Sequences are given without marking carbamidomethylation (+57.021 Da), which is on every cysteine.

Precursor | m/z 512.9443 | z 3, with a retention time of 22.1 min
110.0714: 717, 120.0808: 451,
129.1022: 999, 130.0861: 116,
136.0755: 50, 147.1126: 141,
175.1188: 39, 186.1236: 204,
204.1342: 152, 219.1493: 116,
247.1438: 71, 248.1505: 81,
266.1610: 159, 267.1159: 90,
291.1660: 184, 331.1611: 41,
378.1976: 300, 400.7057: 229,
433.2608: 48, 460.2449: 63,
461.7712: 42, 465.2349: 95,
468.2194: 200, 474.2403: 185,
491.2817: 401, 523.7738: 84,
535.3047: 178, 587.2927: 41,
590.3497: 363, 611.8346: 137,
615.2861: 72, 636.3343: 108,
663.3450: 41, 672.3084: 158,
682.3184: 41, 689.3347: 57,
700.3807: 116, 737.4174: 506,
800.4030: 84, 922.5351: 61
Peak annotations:
- y1-H2O, 129.1022
- H immonium, 110.0714
- y7, 737.4174
- F immonium, 120.0808
- y5, 491.2817
- y6, 590.3497
- y4, 378.1976
- b7++, 400.7057
- y2-H2O, 186.1236
- b4, 468.2194
- b8++, 474.2403
- y3, 291.1660
- y10++, 535.3047
- b2, 266.1610
- b6, 672.3084
- y2, 204.1342
- y1, 147.1126
- y1-NH3, 130.0861
- internal-FV-CO, 219.1493
- y13++, 700.3807
- y12++, 636.3343
- b8-H2O++, 465.2349
- b7, 800.4030
- b9++, 523.7738
- b2-H2O, 248.1505
- b5, 615.2861
- internal-FV, 247.1438
- y9, 922.5351
- y8++, 433.2608
- y9++, 461.7712
- a5, 587.2927
- internal-KSD, 331.1611
Potential peptides:
1. HKSDFGKFVLSSGK [confident]
Modified residues: none
Chemical formula: C70H109N19O20
Share of listed intensity explained: 93%
Bond coverage: 12 of 13
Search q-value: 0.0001
Species: Homo sapiens
Stretches of unproven order: S3-D4

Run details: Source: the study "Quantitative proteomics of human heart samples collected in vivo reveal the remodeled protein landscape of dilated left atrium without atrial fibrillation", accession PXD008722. Organism(s): Homo sapiens. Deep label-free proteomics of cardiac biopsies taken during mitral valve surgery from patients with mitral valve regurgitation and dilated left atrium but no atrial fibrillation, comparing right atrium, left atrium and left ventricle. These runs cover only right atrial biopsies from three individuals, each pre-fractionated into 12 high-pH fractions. Proteins were cut into peptides with trypsin. Instrument: Q Exactive, HCD.